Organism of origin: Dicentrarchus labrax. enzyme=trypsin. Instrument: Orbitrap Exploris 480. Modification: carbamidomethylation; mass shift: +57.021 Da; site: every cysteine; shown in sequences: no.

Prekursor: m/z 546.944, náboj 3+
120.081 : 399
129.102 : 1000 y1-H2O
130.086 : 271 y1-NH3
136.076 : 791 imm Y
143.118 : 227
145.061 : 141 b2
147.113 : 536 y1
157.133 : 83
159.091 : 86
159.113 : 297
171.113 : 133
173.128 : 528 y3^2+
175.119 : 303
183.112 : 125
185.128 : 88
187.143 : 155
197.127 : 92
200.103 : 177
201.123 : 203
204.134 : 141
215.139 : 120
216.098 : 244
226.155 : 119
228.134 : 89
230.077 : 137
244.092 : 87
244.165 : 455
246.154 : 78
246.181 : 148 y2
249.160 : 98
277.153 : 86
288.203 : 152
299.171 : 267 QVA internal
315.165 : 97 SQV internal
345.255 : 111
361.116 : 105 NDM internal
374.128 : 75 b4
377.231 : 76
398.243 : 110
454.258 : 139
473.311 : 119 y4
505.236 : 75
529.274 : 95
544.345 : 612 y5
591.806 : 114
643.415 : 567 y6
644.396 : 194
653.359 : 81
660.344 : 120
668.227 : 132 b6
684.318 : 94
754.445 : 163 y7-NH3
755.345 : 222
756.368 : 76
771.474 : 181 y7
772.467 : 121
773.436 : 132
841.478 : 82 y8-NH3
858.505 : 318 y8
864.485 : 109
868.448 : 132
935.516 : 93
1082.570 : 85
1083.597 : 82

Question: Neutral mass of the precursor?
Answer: 1637.810 Da, found by subtracting 1.00728 from the m/z and multiplying the difference by 3.

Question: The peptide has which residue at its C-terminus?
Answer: Lysine [K].

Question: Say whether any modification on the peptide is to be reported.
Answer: No, there is none to report.

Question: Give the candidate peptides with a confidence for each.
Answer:
#1 GSNDMYLSQVAQVVK (high)

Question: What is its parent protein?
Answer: Cystatin C (amyloid angiopathy and cerebral hemorrhage) (A0A8C4DDY2), residues 32 to 46.

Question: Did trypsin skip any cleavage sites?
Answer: Zero.

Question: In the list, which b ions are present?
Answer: b2, b4 and b6.

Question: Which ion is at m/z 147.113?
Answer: For m/z 147.113, the assignment is y1: the last residue (K), charge 1+.